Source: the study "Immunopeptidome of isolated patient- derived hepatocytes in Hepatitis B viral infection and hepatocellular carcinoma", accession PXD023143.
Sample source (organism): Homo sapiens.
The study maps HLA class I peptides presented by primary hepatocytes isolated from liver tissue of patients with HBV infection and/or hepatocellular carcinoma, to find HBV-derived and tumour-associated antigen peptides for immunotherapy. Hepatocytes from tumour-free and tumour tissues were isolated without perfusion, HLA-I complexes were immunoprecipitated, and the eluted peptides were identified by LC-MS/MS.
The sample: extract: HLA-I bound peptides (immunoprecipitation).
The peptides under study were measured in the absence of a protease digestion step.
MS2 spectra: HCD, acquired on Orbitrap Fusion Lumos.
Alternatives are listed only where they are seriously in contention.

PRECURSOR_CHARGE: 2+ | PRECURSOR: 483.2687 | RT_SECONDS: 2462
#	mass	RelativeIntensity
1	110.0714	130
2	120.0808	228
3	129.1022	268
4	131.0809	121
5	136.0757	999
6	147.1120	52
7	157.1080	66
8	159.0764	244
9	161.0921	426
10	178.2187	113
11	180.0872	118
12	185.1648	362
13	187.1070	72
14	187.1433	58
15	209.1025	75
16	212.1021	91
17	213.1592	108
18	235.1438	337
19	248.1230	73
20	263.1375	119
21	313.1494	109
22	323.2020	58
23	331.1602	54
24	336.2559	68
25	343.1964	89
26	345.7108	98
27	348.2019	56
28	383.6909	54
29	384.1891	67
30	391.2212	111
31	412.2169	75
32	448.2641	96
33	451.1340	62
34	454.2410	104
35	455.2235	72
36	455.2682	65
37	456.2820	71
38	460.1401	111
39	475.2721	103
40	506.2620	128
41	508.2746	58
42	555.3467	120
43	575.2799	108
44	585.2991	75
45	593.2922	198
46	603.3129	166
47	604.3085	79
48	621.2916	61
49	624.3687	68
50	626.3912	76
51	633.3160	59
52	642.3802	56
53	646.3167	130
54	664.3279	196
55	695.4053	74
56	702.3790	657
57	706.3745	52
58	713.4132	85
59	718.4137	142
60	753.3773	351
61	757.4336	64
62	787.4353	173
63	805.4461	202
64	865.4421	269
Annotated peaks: {"y2": 161.0921, "y3": 248.1230, "y7": 753.3773, "b2": 213.1592, "b4": 456.2820, "b5": 555.3467, "b6": 718.4137, "b7": 805.4461, "b7-H2O": 787.4353, "a2": 185.1648, "VKD internal": 343.1964, "KDVY internal": 506.2620, "immonium Y": 136.0757}
Peptide candidates: {"LVKDVYSAA": "98%"}
PTMs: none
Elemental formula: C44H72N10O14
Monoisotopic mass: 964.5229 Da
Mass error: -0.1 ppm
Matched intensity: 35%
Bonds covered: 5 of 8
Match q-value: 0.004
Residues the ladder does not order: L1-V2, K3-D4